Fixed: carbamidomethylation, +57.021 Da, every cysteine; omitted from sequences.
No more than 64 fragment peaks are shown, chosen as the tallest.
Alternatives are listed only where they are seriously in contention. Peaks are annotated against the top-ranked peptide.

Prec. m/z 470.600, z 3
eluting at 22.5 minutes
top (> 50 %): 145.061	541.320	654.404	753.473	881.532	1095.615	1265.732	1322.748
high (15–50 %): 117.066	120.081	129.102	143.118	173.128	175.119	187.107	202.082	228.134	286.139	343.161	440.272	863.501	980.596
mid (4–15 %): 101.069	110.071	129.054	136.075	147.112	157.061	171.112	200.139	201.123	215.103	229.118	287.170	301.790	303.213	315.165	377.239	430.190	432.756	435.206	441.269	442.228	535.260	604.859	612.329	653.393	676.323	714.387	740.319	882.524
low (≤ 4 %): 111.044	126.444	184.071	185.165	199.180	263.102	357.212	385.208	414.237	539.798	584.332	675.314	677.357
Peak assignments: 175.12 [y1 +R]; 303.21 [y2 +K]; 440.27 [y3 +H]; 541.32 [y4 +T]; 654.40 [y5 +I]; 753.47 [y6 +V]; 377.24 [y6++]; 881.53 [y7 +Q]; 441.27 [y7++]; 980.60 [y8 +V]; 1095.62 [y9 +D]; 604.86 [y10++ +L]; 1265.73 [y11 +G]; 1322.75 [y12 +G]; 145.06 [b2 +SG]; 202.08 [b3 +G]; 315.17 [b4 +L]; 430.19 [b5 +D]; 432.76 [y7-NH3++]; 539.80 [y9-NH3++]; 184.07 [b3-H2O]; 117.07 [a2]; 287.17 [a4]; 143.12 [int GL-CO]; 171.11 [int GL]; 187.11 [int DV-CO]; 200.14 [int VQ-CO]; 201.12 [int LD-CO]; 215.10 [int DV]; 228.13 [int VQ]; 229.12 [int LD]; 286.14 [int GLD]; 343.16 [int DVQ]; 385.21 [int GLDV]; 442.23 [int DVQV]; 101.07 [imm. Q]; 110.07 [imm. H]
Leading candidate: SGGLDVQVITHKR (0.99)
Modified residues: none | Molecular formula: C60H104N20O19 | Share of listed intensity explained: 81% | Cleavages seen: 12 of 12 | Protein: Actin-related protein 3 (SMACR_02441, A0A8S8ZND9) | Observed mass: 1408.778 Da

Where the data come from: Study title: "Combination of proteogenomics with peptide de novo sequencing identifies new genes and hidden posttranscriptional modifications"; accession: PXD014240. Sample: Sordaria macrospora. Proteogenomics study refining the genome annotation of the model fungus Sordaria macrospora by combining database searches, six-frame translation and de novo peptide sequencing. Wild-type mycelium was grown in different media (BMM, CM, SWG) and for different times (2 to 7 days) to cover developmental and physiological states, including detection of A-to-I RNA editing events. Conditions of this sample: strain: R19027 (wild type); genotype: wild type; genome: PRJNA391581; material: mycelium; time: 7 days; medium: BMM liquid medium; method: trypsin digestion, pH 8. enzyme=trypsin.